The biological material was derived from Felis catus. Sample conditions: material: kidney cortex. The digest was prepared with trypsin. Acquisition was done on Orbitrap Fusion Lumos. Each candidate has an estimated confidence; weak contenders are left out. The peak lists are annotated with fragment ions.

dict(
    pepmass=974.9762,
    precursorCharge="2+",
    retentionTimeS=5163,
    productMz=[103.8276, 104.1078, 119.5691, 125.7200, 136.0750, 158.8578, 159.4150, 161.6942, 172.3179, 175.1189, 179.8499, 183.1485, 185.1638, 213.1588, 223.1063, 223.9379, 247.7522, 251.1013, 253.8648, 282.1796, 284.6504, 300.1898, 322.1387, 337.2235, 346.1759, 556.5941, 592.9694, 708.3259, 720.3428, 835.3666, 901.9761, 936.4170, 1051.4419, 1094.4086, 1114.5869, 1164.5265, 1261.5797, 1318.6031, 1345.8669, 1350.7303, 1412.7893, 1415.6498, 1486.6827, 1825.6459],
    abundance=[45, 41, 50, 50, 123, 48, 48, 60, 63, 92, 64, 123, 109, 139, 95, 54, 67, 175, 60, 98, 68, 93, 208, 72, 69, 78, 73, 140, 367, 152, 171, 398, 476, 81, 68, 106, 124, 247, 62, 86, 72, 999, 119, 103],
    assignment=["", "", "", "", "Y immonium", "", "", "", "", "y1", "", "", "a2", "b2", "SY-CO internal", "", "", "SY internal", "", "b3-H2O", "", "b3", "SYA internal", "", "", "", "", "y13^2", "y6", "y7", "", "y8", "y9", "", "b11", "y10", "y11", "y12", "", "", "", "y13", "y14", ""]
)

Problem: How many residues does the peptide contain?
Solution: Its length is 18 residues.

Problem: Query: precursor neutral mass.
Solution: 1947.938 Da, where the mass equals 2 times (m/z − 1.00728).

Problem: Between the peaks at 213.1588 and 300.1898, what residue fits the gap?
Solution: The two peaks differ by 87.0310; this matches serine (S), residue mass 87.0320.

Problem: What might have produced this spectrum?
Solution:
  VLSYAPGPLDTDMQQSAR (99%)